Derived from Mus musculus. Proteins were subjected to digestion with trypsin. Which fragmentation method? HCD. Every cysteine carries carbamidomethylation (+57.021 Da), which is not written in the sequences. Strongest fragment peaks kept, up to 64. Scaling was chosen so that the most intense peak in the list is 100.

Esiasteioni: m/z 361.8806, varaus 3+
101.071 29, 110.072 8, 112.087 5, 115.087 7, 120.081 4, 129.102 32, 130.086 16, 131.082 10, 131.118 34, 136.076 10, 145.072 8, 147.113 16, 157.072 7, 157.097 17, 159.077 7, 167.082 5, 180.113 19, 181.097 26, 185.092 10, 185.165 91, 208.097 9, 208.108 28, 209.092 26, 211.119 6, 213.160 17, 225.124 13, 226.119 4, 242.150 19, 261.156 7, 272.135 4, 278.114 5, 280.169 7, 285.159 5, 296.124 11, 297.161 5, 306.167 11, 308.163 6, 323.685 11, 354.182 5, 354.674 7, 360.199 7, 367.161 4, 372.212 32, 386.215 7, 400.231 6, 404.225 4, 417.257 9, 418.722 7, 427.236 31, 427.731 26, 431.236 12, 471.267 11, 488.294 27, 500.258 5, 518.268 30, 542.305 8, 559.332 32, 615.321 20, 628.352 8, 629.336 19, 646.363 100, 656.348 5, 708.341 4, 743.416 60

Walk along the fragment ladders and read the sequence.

Charge 3+ and m/z 361.8806 put the neutral mass of the precursor at 1082.620 Da.

The y ladder begins at 19.018 (water plus a proton) and is read from the C-terminus:
y1 147.113: +128.095 = K
y2 261.156: +114.043 = N
y3 417.257: +156.101 = R
y4 488.294: +71.037 = A
y5 559.332: +71.038 = A
y6 646.363: +87.031 = S
y7 743.416: +97.053 = P
MH+ minus the last y ion: 340.21 = residues not identified by this step

The steps fix <340.21>PSAARNK, where a mass stands for residues that they leave open.

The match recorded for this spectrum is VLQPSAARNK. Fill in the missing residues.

The gap of 340.21 is VLQ, calculated 340.211.
The peptide's calculated mass is 1082.620 Da.

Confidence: confident, 99%
Peak labels: {"646.363": "y6", "185.165": "a2", "743.416": "y7", "129.102": "y1-H2O", "372.212": "y7++", "559.332": "y5", "427.236": "y8-H2O++", "101.071": "imm(Q)", "488.294": "y4", "427.731": "y8-NH3++", "242.150": "int(LQ)", "629.336": "y6-NH3", "213.160": "b2", "157.097": "int(PS-CO)", "130.086": "y1-NH3", "147.113": "y1", "471.267": "y4-NH3", "323.685": "y6++", "185.092": "int(PS)", "131.082": "y2++", "417.257": "y3", "542.305": "y5-NH3", "628.352": "y6-H2O", "159.077": "int(SA)", "386.215": "int(SAAR)", "261.156": "y2", "280.169": "y5++", "400.231": "y3-NH3", "167.082": "int(PS-H2O)", "112.087": "imm(R-NH3)", "226.119": "int(QP)"}